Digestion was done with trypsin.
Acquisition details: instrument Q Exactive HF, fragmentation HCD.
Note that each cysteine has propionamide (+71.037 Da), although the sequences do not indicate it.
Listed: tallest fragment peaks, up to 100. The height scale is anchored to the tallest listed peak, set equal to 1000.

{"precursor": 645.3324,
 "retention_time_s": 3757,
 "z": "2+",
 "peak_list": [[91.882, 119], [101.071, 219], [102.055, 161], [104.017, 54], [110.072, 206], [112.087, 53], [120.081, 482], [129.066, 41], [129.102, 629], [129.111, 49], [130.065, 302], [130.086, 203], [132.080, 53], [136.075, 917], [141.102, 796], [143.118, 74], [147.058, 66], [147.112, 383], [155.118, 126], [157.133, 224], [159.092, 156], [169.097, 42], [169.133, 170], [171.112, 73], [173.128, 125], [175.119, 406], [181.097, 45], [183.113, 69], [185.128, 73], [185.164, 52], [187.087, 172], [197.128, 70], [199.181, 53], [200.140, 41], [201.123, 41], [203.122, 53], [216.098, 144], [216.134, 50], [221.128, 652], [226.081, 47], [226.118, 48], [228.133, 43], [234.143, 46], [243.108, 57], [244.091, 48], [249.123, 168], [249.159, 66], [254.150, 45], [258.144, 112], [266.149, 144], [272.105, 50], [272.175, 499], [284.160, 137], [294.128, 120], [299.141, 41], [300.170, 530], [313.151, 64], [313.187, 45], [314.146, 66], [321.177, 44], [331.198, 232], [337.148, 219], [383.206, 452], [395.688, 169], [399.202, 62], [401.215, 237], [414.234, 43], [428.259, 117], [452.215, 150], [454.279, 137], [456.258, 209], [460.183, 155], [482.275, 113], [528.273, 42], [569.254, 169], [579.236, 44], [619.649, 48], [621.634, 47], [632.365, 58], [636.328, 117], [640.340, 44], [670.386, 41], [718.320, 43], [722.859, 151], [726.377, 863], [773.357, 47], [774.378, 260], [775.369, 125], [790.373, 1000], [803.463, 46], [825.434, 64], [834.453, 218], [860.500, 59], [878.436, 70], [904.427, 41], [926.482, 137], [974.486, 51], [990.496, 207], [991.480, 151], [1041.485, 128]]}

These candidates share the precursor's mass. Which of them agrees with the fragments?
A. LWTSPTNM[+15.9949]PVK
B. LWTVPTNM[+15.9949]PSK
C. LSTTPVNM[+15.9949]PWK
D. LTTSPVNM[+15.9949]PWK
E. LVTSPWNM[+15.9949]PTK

B, which is LWTVPTNM[+15.9949]PSK. Tally of matched b and y ions: 4 for A, 8 for B, 2 for C, 2 for D and 1 for E.

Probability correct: 99%
Annotation: [(129.102, "y1-H2O"), (130.086, "y1-NH3"), (147.112, "y1"), (159.092, "imm(W)"), (216.134, "y2-H2O"), (234.143, "y2"), (272.175, "a2"), (300.170, "b2"), (313.151, "int(PTN)"), (313.187, "y3-H2O"), (331.198, "y3"), (383.206, "b3-H2O"), (395.688, "y7^2"), (401.215, "b3"), (414.234, "y4-CH4SO"), (460.183, "int(PTNM[+15.9949])"), (482.275, "b4-H2O"), (528.273, "y5-CH4SO"), (636.328, "p-H2O^2"), (726.377, "y7-CH4SO"), (773.357, "y7-NH3"), (790.373, "y7"), (990.496, "y9")]